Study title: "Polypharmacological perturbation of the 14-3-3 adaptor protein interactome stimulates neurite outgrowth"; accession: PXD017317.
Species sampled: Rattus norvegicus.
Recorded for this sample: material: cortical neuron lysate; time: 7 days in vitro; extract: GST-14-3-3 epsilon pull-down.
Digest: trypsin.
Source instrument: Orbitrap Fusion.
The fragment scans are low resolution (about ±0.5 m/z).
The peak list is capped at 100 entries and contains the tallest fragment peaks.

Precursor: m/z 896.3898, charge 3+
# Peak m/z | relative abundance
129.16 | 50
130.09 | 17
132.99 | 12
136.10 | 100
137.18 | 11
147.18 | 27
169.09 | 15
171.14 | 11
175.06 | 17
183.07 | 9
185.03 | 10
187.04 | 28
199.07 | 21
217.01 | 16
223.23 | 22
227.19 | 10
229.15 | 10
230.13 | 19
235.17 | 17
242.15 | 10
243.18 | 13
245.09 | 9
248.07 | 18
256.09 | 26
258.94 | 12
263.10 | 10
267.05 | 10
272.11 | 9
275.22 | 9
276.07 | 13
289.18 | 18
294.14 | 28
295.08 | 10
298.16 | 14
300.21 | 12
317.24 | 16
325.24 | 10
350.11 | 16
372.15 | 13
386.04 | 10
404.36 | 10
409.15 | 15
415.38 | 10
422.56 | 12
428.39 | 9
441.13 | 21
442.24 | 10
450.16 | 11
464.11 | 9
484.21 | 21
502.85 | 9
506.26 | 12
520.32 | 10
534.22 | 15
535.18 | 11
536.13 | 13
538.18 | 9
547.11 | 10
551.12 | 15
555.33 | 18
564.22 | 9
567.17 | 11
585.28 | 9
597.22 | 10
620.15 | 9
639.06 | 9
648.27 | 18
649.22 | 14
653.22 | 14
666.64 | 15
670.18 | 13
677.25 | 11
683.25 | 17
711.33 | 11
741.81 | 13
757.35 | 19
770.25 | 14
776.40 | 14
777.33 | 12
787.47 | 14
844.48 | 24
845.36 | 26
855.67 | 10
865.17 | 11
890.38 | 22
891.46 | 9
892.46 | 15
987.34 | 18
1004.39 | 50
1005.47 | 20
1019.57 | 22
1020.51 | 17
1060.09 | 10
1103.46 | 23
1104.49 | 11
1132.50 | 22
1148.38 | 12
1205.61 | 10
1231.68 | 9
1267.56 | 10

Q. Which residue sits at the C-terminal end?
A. That is lysine (K).

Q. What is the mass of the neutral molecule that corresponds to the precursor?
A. 2686.148 Da, which is the difference m/z − 1.00728 multiplied by 3.

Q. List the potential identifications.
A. KIGSM[+15.9949]DELEEGESYVC[+57.0215]SSDNFFK
Match probability: 0.99
Runners-up: none found

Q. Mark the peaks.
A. 129.16 = y1-H2O+ | 136.10 = imm Y | 147.18 = y1+ | 242.15 = b2+ | 294.14 = y2+ | 555.33 = y4+ | 648.27 = b6+ | 677.25 = y11++ | 711.33 = b13++ | 741.81 = y12++ | 757.35 = y6+ | 770.25 = y13++ | 844.48 = y7+ | 890.38 = b8+ | 891.46 = b8+ isotope | 987.34 = y8-NH3+ | 1004.39 = y8+ | 1005.47 = y8+ isotope | 1103.46 = y9+ | 1104.49 = y9+ isotope | 1205.61 = b11+

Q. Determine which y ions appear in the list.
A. y1, y2, y4, y6, y7, y8, y9, y11, y12 and y13.

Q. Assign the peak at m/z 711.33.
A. Ion b13++ is the peak at m/z 711.33: the first 13 residues (KIGSMDELEEGES), charge 2+.

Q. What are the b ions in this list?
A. b2, b6, b8, b11 and b13.